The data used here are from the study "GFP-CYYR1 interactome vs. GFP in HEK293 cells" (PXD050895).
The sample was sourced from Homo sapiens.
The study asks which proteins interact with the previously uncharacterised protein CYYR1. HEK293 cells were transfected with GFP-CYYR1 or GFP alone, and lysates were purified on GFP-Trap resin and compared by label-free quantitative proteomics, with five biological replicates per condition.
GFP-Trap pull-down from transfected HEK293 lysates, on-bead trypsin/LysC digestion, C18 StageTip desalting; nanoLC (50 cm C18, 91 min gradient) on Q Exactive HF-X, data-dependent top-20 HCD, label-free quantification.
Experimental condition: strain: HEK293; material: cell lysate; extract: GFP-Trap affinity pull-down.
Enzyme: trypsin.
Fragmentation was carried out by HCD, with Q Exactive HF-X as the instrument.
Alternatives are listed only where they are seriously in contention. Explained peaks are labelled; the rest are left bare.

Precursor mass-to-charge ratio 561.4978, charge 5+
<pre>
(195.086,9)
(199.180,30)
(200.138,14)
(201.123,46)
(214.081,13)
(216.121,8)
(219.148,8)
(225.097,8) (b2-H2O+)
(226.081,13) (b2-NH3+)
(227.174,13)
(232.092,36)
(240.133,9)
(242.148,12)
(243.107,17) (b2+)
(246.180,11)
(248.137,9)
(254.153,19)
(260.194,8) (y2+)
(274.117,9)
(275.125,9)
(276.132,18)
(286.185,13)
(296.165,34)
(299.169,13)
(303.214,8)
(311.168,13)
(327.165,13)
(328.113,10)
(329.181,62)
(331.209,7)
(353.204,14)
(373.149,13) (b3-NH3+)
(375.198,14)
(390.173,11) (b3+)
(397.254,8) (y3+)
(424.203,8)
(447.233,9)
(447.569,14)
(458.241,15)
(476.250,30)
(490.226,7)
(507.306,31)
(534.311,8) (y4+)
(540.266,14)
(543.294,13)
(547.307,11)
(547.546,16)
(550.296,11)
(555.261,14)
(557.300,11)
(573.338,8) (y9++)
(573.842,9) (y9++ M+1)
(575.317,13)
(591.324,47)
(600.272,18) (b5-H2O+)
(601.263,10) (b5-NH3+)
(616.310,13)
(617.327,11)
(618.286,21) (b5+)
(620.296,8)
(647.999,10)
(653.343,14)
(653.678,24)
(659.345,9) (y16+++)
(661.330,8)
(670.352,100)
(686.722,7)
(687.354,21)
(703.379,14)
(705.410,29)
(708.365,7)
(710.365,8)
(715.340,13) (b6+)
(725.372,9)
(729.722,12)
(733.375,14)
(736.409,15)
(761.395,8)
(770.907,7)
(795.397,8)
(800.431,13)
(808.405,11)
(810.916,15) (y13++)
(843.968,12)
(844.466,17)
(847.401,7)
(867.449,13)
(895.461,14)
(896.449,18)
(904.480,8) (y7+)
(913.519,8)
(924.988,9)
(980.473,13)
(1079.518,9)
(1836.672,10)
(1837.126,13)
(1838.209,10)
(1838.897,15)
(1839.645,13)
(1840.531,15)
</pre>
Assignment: QNFIDPLQNLCEKDLKEIQHHLK
Chance of being right: 0.90
Calculated monoisotopic mass: 2802.4487 Da
Mass error: +1.4 ppm
Cleavages seen: 11 of 22
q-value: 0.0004
Observed mass: 2802.453 Da
Stretches of unproven order: Q1-N2, I4-D5, Q8-L10, C11-D14, L15-K16, E17-Q19, L22-K23